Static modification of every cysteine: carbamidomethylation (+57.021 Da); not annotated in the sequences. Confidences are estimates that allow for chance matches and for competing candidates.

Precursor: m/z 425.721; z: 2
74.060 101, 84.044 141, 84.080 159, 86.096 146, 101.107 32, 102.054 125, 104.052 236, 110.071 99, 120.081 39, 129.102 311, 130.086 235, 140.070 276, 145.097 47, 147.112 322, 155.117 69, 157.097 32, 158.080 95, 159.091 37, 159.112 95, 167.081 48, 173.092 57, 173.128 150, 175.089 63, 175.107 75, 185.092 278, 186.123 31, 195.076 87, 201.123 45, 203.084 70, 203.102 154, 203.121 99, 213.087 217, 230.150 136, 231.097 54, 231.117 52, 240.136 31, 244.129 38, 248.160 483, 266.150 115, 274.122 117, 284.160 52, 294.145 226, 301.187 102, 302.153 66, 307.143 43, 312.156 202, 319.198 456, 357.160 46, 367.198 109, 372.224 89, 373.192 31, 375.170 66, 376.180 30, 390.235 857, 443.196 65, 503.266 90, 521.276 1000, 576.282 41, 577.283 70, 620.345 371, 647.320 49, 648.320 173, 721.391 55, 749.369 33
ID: ETVMAATK (0.99)
Monoisotopic mass: 849.4266 Da; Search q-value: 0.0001; Protein: Eukaryotic translation initiation factor 3 subunit C (TGME49_294620, S8GL66); Location: 733-740; Species: Toxoplasma gondii; Measured neutral mass: 849.427 Da; Stretches of unproven order: none
Fragment annotation: 74.060 = immonium T; 84.044 = immonium E-H2O; 84.080 = immonium K-NH3; 101.107 = immonium K; 102.054 = a1; 104.052 = immonium M; 129.102 = y1-H2O; 130.086 = y1-NH3; 145.097 = int AT-CO; 147.112 = y1; 173.092 = int AT; 173.128 = int TV-CO; 175.089 = int MA-CO; 201.123 = int TV; 203.084 = int MA; 203.102 = a2; 203.121 = int VM-CO; 213.087 = b2-H2O; 230.150 = y2-H2O; 231.097 = b2; 231.117 = int VM; 244.129 = int AAT; 248.160 = y2; 274.122 = int MAA; 301.187 = y3-H2O; 302.153 = int VMA; 312.156 = b3-H2O; 319.198 = y3; 372.224 = y4-H2O; 373.192 = int VMAA; 375.170 = int MAAT; 390.235 = y4; 443.196 = b4-H2O; 503.266 = y5-H2O; 521.276 = y5; 620.345 = y6; 721.391 = y7

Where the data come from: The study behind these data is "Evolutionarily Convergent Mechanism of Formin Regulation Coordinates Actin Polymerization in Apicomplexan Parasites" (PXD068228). Origin (species): Toxoplasma gondii ME49. Conditions of this sample: strain: ME49; extract: in-gel tryptic digest. The proteins were cleaved with trypsin. Data acquired on Orbitrap Eclipse.